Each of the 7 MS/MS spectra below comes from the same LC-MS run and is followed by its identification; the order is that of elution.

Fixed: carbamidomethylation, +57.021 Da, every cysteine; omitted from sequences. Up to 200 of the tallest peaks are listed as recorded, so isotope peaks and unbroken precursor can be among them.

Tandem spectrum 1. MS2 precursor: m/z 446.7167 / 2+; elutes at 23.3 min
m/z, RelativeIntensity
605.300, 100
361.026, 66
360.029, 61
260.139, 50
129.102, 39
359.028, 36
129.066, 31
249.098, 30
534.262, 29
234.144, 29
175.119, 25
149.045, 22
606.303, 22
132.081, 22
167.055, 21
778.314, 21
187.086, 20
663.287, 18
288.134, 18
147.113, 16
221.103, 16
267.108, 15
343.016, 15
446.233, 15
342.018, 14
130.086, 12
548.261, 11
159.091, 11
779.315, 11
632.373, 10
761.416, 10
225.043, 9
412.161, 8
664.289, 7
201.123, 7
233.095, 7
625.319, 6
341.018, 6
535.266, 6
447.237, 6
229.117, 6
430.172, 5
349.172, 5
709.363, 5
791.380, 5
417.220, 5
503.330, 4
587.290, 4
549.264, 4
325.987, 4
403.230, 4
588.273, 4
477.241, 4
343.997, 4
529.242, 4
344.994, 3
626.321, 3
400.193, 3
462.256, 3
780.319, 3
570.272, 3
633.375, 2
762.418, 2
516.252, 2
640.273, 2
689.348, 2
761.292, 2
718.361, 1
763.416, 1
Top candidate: TWAGSQSR
Conf.: 99%
Peak labels: 175.119 is y1 +R, 477.241 is y4 +SQS, 534.262 is y5 +G, 605.300 is y6 +A, 791.380 is y7 +W, 288.134 is b2 +TW, 516.252 is y5-18, 587.290 is y6-18, 588.273 is y6-17, 260.139 is a2, 159.091 is Imm-W, 535.266 is y5 isotope, 606.303 is y6 isotope
Further peaks fit a co-eluting peptide: LDDMNQR [z=2] - 229.117 is b2, 417.220 is y3, 548.261 is y4, 663.287 is y5, 778.314 is y6

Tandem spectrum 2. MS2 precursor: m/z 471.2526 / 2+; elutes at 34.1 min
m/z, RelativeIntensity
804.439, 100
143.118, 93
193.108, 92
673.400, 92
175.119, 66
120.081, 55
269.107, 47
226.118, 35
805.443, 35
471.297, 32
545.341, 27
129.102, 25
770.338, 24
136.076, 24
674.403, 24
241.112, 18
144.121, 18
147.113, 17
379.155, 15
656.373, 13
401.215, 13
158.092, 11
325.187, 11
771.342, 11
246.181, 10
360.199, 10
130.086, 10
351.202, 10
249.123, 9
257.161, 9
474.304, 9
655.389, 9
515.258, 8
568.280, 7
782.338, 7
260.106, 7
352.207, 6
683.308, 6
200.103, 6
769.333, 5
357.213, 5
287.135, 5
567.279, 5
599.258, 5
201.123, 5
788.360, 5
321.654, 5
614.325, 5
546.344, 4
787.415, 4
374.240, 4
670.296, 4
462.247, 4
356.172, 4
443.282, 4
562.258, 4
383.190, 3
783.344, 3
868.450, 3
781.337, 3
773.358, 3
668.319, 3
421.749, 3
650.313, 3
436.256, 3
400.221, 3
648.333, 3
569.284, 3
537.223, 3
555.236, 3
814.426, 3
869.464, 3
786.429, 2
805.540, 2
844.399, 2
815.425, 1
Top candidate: HMQASLVR
Conf.: 99%
Peak labels: 175.119 is y1 +R, 474.304 is y4 +SLV, 545.341 is y5 +A, 673.400 is y6 +Q, 804.439 is y7 +M, 269.107 is b2 +HM, 555.236 is b5 +QAS, 668.319 is b6 +L, 158.092 is y1-17, 257.161 is y2-17, 655.389 is y6-18, 656.373 is y6-17, 786.429 is y7-18, 787.415 is y7-17, 379.155 is b3-18, 537.223 is b5-18, 650.313 is b6-18, 241.112 is a2, 462.247 is precursor-18(2+), 200.103 is int QA, 201.123 is int SL, 260.106 is int MQ, 287.135 is int QAS, 400.221 is int QASL, 546.344 is y5 isotope, 674.403 is y6 isotope, 805.443 is y7 isotope

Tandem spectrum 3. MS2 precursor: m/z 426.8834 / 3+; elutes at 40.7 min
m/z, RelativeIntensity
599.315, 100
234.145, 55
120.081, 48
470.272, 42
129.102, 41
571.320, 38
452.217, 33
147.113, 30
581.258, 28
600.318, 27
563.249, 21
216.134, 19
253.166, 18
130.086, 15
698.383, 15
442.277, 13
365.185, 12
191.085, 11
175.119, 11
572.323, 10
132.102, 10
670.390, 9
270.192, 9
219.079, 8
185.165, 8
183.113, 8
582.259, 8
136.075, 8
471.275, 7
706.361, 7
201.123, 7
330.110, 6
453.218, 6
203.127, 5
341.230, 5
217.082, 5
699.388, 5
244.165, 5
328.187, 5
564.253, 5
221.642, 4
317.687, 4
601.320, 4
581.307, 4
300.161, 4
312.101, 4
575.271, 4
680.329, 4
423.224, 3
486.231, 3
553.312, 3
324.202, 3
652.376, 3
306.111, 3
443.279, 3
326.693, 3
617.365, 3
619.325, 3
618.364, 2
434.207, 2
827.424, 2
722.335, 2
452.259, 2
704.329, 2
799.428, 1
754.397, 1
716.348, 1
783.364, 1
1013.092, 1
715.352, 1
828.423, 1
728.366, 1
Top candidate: LRAEEVESMSK
Conf.: 99%
Peak labels: 147.113 is y1 +K, 234.145 is y2 +S, 365.185 is y3 +M, 452.217 is y4 +S, 581.258 is y5 +E, 680.329 is y6 +V, 270.192 is b2 +LR, 341.230 is b3 +A, 470.272 is b4 +E, 599.315 is b5 +E, 300.161 is b5(2+), 698.383 is b6 +V, 827.424 is b7 +E, 129.102 is y1-18, 130.086 is y1-17, 216.134 is y2-18, 434.207 is y4-18, 563.249 is y5-18, 253.166 is b2-17, 324.202 is b3-17, 452.259 is b4-18, 581.307 is b5-18, 442.277 is a4, 571.320 is a5, 670.390 is a6, 799.428 is a7, 191.085 is int SM-28, 217.082 is int ES, 219.079 is int SM, 306.111 is int SMS, 486.231 is int RAEE, 443.279 is a4 isotope, 453.218 is y4 isotope, 471.275 is b4 isotope, 564.253 is y5-18 isotope, 572.323 is a5 isotope, 582.259 is y5 isotope, 600.318 is b5 isotope, 601.320 is b5 2nd isotope, 699.388 is b6 isotope, 828.423 is b7 isotope

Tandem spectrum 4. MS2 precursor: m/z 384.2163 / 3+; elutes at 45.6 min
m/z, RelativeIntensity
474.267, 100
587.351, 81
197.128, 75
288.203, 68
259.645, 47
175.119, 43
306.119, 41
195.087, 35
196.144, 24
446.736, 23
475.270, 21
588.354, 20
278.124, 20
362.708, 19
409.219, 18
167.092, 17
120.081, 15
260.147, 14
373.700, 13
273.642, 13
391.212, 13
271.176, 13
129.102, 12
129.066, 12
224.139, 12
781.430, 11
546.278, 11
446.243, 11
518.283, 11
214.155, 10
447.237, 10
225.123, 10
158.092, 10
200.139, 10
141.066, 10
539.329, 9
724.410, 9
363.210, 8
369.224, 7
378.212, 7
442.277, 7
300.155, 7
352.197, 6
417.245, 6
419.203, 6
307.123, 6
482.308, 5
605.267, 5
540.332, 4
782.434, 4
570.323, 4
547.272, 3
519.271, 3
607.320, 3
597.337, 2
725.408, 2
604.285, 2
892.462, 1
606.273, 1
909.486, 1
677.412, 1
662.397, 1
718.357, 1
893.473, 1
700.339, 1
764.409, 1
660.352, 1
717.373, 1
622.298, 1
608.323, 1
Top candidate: QLQGHLGEIR
Conf.: 99%
Peak labels: 175.119 is y1 +R, 288.203 is y2 +I, 417.245 is y3 +E, 474.267 is y4 +G, 587.351 is y5 +L, 724.410 is y6 +H, 362.708 is y6(2+), 781.430 is y7 +G, 909.486 is y8 +Q, 158.092 is y1-17, 271.176 is y2-17, 570.323 is y5-17, 764.409 is y7-17, 892.462 is y8-17, 446.243 is y8-18(2+), 446.736 is y8-17(2+), 224.139 is b2-18, 225.123 is b2-17, 352.197 is b3-18, 409.219 is b4-18, 546.278 is b5-18, 273.642 is b5-18(2+), 660.352 is b6-17, 717.373 is b7-17, 214.155 is a2, 378.212 is precursor-18(3+), 167.092 is int GH-28, 195.087 is int GH, 300.155 is int LGE, 363.210 is y6(2+) isotope, 447.237 is y8-17(2+) isotope, 475.270 is y4 isotope, 588.354 is y5 isotope, 725.408 is y6 isotope, 782.434 is y7 isotope, 893.473 is y8-17 isotope

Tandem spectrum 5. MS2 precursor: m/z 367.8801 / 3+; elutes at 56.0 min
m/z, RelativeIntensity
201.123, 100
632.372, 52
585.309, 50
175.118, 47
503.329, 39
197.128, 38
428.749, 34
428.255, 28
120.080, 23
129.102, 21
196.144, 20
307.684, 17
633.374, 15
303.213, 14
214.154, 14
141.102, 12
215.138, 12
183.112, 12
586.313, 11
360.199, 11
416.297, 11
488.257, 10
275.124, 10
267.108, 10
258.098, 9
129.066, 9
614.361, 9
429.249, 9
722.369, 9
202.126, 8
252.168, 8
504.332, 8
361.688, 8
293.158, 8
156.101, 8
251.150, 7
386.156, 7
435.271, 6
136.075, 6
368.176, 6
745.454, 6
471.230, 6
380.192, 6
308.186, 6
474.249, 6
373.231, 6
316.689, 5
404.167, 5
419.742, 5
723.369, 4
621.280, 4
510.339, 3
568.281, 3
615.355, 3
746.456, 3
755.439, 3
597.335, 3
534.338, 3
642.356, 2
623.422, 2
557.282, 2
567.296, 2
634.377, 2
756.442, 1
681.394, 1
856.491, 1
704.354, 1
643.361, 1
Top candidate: DLQIESLKR
Conf.: 99%
Peak labels: 175.118 is y1 +R, 303.213 is y2 +K, 416.297 is y3 +L, 503.329 is y4 +S, 252.168 is y4(2+), 632.372 is y5 +E, 316.689 is y5(2+), 745.454 is y6 +I, 373.231 is y6(2+), 614.361 is y5-18, 307.684 is y5-18(2+), 856.491 is y7-17, 428.255 is y7-18(2+), 428.749 is y7-17(2+), 201.123 is a2, 202.126 is a2 isotope, 308.186 is y5-18(2+) isotope, 429.249 is y7-17(2+) isotope, 504.332 is y4 isotope, 633.374 is y5 isotope, 634.377 is y5 2nd isotope, 746.456 is y6 isotope

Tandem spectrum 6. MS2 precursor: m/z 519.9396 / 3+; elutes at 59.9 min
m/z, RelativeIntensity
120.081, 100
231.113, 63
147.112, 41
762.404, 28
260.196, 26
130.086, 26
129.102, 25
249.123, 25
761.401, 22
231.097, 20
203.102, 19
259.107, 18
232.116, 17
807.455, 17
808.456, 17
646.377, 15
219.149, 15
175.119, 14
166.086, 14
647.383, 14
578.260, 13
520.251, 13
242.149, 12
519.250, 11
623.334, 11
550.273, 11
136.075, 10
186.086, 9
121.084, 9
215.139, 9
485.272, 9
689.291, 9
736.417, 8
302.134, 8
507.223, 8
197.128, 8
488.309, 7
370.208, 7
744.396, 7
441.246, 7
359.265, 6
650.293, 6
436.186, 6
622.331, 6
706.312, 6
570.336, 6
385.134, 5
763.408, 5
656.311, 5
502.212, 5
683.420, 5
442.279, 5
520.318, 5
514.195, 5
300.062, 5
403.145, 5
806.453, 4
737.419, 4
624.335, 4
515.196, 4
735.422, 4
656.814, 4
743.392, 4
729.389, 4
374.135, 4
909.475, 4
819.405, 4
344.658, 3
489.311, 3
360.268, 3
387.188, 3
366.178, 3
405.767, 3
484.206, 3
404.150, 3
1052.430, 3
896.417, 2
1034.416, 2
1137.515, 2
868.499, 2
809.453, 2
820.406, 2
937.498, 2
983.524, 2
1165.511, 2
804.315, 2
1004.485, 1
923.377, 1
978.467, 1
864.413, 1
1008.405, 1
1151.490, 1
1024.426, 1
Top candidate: LQQALGQLQAACEK
Conf.: 99%
Peak labels: 147.112 is y1 +K, 436.186 is y3 +CE, 507.223 is y4 +A, 578.260 is y5 +A, 706.312 is y6 +Q, 819.405 is y7 +L, 1004.485 is y9 +GQ, 242.149 is b2 +LQ, 370.208 is b3 +Q, 441.246 is b4 +A, 129.102 is y1-18, 130.086 is y1-17, 689.291 is y6-17, 344.658 is y6-18(2+), 820.406 is y7 isotope

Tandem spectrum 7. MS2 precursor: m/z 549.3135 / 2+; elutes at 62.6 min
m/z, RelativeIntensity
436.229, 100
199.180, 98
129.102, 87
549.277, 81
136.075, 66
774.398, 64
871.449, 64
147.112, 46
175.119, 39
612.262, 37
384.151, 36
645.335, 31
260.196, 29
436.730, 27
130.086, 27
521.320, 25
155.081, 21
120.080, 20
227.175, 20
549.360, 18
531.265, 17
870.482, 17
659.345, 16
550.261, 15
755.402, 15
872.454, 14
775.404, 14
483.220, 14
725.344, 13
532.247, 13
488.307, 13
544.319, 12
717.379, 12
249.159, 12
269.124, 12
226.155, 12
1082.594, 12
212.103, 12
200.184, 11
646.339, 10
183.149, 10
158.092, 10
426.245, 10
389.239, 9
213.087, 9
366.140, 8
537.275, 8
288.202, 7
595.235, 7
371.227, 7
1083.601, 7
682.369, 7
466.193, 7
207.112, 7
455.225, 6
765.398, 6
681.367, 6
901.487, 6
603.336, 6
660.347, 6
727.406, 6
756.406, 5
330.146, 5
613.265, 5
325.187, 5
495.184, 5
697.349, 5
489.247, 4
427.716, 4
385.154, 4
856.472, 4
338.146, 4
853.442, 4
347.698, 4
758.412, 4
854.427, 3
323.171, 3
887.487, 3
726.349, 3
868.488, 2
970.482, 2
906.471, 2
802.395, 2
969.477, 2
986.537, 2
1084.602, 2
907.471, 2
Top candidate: LLPGNDVEIK
Conf.: 99%
Peak labels: 147.112 is y1 +K, 260.196 is y2 +I, 389.239 is y3 +E, 488.307 is y4 +V, 603.336 is y5 +D, 717.379 is y6 +N, 774.398 is y7 +G, 871.449 is y8 +P, 436.229 is y8(2+), 227.175 is b2 +LL, 129.102 is y1-18, 130.086 is y1-17, 371.227 is y3-18, 853.442 is y8-18, 854.427 is y8-17, 427.716 is y8-17(2+), 199.180 is a2, 155.081 is int PG, 269.124 is int PGN, 384.151 is int PGND, 483.220 is int PGNDV, 612.262 is int PGNDVE, 200.184 is a2 isotope, 385.154 is int PGND isotope, 436.730 is y8(2+) isotope, 613.265 is int PGNDVE isotope, 775.404 is y7 isotope, 872.454 is y8 isotope

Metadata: The study covers Homo sapiens and Mus musculus. Peptides were generated by digestion with trypsin. For these measurements the instrument was Orbitrap Exploris 480.